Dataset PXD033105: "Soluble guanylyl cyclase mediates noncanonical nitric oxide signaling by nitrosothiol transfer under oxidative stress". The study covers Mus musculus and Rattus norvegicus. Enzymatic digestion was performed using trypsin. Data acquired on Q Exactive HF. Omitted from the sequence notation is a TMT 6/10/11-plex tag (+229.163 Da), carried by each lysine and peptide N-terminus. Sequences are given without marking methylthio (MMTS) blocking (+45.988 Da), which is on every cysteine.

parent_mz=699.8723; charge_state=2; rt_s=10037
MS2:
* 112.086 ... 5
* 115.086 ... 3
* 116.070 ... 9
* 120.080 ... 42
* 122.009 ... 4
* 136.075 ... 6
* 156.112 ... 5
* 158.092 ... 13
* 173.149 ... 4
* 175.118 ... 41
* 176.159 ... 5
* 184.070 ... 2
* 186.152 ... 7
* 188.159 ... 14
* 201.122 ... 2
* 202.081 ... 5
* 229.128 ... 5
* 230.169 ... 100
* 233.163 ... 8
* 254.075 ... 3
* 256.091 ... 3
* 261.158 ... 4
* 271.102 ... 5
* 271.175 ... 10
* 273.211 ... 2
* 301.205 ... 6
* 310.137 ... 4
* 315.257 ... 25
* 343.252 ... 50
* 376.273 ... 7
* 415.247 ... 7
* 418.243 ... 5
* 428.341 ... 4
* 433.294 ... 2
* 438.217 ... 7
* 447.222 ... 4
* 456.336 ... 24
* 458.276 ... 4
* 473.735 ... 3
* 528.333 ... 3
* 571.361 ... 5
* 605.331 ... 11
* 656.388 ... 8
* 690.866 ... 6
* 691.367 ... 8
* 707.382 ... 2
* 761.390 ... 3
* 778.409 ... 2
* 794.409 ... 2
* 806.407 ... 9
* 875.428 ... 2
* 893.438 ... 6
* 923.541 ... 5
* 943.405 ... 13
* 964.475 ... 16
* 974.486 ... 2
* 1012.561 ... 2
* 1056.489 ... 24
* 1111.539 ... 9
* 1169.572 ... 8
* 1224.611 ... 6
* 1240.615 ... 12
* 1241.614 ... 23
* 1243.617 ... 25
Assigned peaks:
175.118,y1 +R
707.382,y6
794.409,y7 +S
943.405,y8 +C
1056.489,y9 +L
343.252,b1 +L
456.336,b2 +L
605.331,b3 +C
806.407,b5 +SN
893.438,b6 +S
964.475,b7 +A
1111.539,b8 +F
158.092,y1-NH3
271.175,y2-NH3
418.243,y3-NH3
875.428,b6-H2O
315.257,a1
428.341,a2
778.409,a5
690.866,p-H2O(2+)
184.070,internal SN-H2O
202.081,internal SN
233.163,internal FL-CO
261.158,internal FL
112.086,R-NH3 immonium
120.080,F immonium
230.169,tag ion
691.367,p-H2O(2+)+i
Top hit: LLCSNSAFLR
Chance of being right: 0.99
Next best: none found
Theoretical neutral mass: 1397.7362 Da
Mass error: -4.4 ppm
Matched intensity: 67%
Backbone bonds with an ion: 9 of 9
Precursor neutral mass: 1397.730 Da
Residues the ladder does not order: none